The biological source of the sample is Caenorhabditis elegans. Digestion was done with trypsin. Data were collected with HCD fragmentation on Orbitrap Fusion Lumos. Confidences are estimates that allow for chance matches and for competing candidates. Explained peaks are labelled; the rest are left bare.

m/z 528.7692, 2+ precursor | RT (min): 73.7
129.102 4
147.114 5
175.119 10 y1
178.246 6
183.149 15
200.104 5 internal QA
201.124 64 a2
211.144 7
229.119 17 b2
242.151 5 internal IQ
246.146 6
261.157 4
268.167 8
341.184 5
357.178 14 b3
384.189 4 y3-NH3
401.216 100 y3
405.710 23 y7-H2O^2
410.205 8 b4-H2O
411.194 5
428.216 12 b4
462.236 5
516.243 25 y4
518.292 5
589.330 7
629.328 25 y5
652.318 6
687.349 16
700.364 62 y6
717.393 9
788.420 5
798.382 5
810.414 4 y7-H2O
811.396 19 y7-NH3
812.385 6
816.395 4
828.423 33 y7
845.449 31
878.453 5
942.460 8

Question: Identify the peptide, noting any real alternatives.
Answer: DIQAIDPER (confidence 0.99)

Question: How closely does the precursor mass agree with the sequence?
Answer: Theory gives m/z 528.7696; the error is then -0.8 ppm.

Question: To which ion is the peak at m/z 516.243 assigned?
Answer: The ion y4 accounts for m/z 516.243: the last 4 residues (DPER), charge 1+.

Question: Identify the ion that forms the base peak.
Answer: The identity of the m/z 401.216 peak is y3: the last 3 residues (PER), charge 1+.

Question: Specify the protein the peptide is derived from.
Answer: Probable calcium-binding mitochondrial carrier K02F3.2 (K02F3.2, Q21153), residues 339 to 347.